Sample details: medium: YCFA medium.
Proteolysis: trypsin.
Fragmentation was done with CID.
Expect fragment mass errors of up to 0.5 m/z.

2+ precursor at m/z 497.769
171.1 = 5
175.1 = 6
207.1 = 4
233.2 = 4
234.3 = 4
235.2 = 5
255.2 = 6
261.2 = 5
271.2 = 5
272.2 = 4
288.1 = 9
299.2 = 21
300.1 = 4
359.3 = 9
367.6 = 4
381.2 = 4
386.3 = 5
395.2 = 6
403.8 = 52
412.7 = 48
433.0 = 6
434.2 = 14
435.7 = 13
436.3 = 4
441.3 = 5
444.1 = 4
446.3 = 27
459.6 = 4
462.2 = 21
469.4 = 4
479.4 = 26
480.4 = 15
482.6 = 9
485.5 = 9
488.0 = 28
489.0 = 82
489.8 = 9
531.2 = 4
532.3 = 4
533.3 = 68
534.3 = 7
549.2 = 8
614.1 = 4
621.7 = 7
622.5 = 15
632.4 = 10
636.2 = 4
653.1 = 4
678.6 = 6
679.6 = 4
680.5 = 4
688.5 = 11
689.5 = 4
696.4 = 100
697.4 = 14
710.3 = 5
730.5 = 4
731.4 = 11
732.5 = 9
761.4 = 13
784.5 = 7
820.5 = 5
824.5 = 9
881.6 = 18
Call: LGQYSSALR, confident
Elemental formula: C43H71N13O14
Theoretical neutral mass: 993.5243 Da
Matched intensity: 62%
Bond coverage: 8 of 8
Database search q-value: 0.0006
Source protein: TPR repeat (SAMN02745229_00308, A0A1M5QGN3)
Position in protein: 13-21
Precursor neutral mass: 993.523 Da
Residues whose order the peaks leave open: none
Explained peaks: 171.1 b2, 175.1 y1, 288.1 y2, 299.2 b3, 359.3 y3, 403.8 y7-H2O^2, 412.7 y7^2, 441.3 y8^2, 446.3 y4, 462.2 b4, 489.0 prec-H2O^2, 531.2 b5-H2O, 533.3 y5, 534.3 y5 13C, 549.2 b5, 636.2 b6, 696.4 y6, 697.4 y6 13C, 820.5 b8, 824.5 y7, 881.6 y8